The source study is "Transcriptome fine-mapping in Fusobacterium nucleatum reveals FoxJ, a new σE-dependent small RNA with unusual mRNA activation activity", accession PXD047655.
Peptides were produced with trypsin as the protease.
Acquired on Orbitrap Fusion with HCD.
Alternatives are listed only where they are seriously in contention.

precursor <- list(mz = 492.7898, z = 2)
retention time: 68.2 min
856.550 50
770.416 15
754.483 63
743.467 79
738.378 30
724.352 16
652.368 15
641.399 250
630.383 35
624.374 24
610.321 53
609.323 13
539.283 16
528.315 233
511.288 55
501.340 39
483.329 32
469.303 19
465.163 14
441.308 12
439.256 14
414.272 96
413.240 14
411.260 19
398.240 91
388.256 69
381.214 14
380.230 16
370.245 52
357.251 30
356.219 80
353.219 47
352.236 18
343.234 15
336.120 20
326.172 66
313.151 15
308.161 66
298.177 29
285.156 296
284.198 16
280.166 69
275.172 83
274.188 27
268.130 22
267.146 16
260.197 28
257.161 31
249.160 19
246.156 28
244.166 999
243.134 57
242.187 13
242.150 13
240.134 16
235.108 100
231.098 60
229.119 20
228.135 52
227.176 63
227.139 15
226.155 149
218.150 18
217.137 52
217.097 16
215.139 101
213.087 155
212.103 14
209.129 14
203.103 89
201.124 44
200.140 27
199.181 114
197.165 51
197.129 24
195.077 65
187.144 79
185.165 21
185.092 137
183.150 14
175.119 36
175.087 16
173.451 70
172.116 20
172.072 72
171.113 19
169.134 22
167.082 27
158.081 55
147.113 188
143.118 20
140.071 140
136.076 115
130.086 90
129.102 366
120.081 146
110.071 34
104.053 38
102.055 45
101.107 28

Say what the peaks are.
147.113 [y1]; 244.166 [y2]; 357.251 [y3]; 414.272 [y4]; 528.315 [y5]; 641.399 [y6]; 754.483 [y7]; 231.098 [b2]; 129.102 [y1-H2O]; 130.086 [y1-NH3]; 226.155 [y2-H2O]; 227.139 [y2-NH3]; 511.288 [y5-NH3]; 624.374 [y6-NH3]; 213.087 [b2-H2O]; 326.172 [b3-H2O]; 439.256 [b4-H2O]; 610.321 [b6-H2O]; 102.055 [a1]; 203.103 [a2]; 285.156 [ING internal]; 398.240 [IING internal]; 101.107 [imm K]

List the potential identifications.
ETIINGLPK
Match probability: 0.99

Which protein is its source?
ATPase AAA-type core domain-containing protein (HMPREF0397_1667, D5REN2), residues 72 to 80.